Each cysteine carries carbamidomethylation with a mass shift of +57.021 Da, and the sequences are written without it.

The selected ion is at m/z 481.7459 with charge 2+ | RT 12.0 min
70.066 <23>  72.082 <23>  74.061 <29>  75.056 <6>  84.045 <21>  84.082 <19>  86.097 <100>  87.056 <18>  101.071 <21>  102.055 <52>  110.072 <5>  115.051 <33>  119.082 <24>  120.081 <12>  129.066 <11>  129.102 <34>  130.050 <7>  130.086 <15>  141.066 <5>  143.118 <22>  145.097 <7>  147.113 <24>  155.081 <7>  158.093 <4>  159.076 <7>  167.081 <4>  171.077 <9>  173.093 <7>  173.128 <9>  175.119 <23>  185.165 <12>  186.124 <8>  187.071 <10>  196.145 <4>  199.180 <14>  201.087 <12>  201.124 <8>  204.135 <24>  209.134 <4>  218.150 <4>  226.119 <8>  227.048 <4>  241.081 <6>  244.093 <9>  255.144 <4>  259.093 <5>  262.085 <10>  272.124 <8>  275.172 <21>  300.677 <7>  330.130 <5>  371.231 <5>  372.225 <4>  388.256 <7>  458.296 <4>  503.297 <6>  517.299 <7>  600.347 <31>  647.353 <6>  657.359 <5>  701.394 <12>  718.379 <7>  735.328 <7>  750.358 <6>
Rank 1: TCTPGASLR
Match confidence: 98%
Calculated monoisotopic mass: 961.4651 Da
Explained intensity: 29%
Backbone bonds with an ion: 4 of 8
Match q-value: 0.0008
Protein's organism: Felis catus
Residues whose order the peaks leave open: T1-C2, G5-L8
Assigned peaks: 175.119 y1 +R; 503.297 y5; 600.347 y6 +P; 300.677 y6^2+; 701.394 y7 +T; 262.085 b2 +TC; 158.093 y1-NH3; 74.061 a1; 226.119 int(PGA); 70.066 P immonium; 86.097 L/I immonium

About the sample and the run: The sample material stems from Felis catus. Digest: trypsin. Acquisition: HCD on Q Exactive HF.